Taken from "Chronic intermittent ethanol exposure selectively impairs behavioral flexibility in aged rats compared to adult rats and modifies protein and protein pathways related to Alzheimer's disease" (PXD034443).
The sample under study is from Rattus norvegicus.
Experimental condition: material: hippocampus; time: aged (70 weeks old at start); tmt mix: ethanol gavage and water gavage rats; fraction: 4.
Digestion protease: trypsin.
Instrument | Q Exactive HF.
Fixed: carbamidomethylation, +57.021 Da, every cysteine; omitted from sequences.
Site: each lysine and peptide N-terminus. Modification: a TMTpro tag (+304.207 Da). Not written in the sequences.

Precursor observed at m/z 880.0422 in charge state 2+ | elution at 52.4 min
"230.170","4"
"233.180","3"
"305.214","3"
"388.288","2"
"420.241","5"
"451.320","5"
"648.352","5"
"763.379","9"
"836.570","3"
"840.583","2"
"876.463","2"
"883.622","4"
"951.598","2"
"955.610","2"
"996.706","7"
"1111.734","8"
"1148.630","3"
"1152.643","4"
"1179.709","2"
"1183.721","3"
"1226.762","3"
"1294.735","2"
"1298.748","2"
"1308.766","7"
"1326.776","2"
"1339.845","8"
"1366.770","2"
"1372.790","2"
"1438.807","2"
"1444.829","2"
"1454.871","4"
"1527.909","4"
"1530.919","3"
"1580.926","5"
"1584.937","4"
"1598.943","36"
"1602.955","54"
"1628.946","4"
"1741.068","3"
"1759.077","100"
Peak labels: 451.320 [y_1], 883.622 [y_2], 996.706 [y_3], 1111.734 [y_4], 1226.762 [y_5], 1339.845 [y_6], 420.241 [b_1], 648.352 [b_3], 763.379 [b_4], 876.463 [b_5], 1308.766 [b_6], 1759.077 [prec], 305.214 [tag ion]
First choice: DLDDLKK
Reliability: probable, 95%
Alternative assignments: DIDDLKK - outside chance, 5%
The sequence fits with Ile and with Leu.
Mods: only the fixed ones; Molecular formula: C60[13C]21H138N12[15N]6O23; Precursor mass error: -0.6 ppm; Matched intensity: 51%; Bond coverage: 6 of 6; Precursor neutral mass: 1758.070 Da